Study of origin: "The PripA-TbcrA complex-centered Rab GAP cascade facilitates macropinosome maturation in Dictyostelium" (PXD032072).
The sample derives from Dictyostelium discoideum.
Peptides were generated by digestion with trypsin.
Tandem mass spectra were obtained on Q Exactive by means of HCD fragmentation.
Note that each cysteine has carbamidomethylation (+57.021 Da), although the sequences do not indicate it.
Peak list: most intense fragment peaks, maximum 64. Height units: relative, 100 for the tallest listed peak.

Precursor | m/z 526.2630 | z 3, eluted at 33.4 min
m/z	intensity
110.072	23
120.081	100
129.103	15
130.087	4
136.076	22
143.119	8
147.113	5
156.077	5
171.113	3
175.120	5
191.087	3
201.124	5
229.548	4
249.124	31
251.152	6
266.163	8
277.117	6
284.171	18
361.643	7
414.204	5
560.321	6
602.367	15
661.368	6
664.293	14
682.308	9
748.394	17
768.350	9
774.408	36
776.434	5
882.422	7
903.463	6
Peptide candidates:
- KSDYTSFSTYIHK (99%)
Elemental formula: C72H105N17O23
Intensity explained: 61%
Bonds covered: 6 of 12
From protein: Histone H2B.v3 (H2Bv3, Q54LP8)
Position in protein: 45-57
Taxon: Dictyostelium discoideum
Order taken from the database: K1-S6, Y10-I11
Peak identities: 110.072 = imm(H), 120.081 = imm(F), 129.103 = y1-H2O+, 130.087 = y1-NH3+, 136.076 = imm(Y), 147.113 = y1+, 251.152 = int(IH), 266.163 = y2-H2O+, 284.171 = y2+, 560.321 = y4+, 661.368 = y5+, 664.293 = b6-H2O+, 682.308 = b6+, 748.394 = y6+